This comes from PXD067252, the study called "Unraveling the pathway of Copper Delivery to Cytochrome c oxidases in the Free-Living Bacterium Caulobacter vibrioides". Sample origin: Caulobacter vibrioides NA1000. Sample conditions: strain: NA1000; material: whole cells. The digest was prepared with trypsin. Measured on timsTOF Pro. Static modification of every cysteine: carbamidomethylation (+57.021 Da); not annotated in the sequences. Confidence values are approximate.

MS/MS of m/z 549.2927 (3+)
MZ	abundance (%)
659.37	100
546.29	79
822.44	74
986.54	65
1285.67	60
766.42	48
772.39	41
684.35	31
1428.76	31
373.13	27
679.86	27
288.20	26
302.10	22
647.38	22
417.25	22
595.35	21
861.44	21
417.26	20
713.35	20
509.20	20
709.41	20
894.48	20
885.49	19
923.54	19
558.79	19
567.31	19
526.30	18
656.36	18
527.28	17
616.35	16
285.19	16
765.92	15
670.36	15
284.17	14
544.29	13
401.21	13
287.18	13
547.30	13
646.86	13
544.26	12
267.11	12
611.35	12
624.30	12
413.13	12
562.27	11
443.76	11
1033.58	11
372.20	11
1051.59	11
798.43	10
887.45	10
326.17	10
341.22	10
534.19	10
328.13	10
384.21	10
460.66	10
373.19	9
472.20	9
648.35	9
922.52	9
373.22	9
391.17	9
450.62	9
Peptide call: AFAAGLETLM[+15.9949]VIEHK
Posterior probability: 0.90
PTMs: oxidation on M10
Calculated mass: 1644.8545 Da
Precursor mass error: +1.1 ppm
Bonds covered: 6 of 14
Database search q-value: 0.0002
Protein match: 2-oxoacid ferredoxin oxidoreductase Vor (vor, A0A0H3CCR2)
Protein's organism: Caulobacter vibrioides
Precursor neutral mass: 1644.856 Da
Order not shown by the fragments: A1-A4, G5-E7, M10-V11, I12-E13, H14-K15
Assignments: 986.54 y8; 1285.67 y11; 772.39 y6; 885.49 y7; 526.30 y4; 284.17 y2